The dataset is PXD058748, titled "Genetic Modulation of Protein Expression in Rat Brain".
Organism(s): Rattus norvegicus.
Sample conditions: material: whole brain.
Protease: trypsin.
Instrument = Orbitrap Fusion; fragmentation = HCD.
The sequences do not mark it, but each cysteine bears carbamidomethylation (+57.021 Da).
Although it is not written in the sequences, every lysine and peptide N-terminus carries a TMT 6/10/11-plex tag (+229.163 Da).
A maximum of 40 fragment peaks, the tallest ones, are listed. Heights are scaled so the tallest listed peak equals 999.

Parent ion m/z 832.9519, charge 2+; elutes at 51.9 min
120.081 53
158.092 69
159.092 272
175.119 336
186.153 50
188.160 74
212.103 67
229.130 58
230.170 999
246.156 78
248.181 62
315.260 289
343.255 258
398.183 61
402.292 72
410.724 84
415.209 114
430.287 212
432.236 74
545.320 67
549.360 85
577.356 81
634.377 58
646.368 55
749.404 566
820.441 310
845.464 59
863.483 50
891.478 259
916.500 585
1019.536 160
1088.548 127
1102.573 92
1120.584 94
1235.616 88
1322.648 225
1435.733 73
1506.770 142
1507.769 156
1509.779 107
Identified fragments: imm F at 120.08, y1-NH3 at 158.09, imm W at 159.09, y1 at 175.12, y2-NH3 at 229.13, tag ion at 230.17, y2 at 246.16, a1 at 315.26, b1 at 343.26, a2 at 402.29, y3-NH3 at 415.21, b2 at 430.29, y3 at 432.24, y4 at 545.32, a3 at 549.36, b3 at 577.36, b4 at 634.38, y5 at 646.37, b5 at 749.40, b6 at 820.44, y7 at 845.46, a7 at 863.48, b7 at 891.48, y8 at 916.50, b8 at 1019.54, y10 at 1088.55, b9-H2O at 1102.57, b9 at 1120.58, y11 at 1235.62, y12 at 1322.65
First choice: LSFGDAAQTLWAR
Probability: 99%
Theoretical neutral mass: 1663.8885 Da; Bonds covered: 12 of 12; Source protein: Disco-interacting protein 2 homolog B (Dip2b, A0ABK0M0J6); Residues: 1464-1476; Neutral mass: 1663.889 Da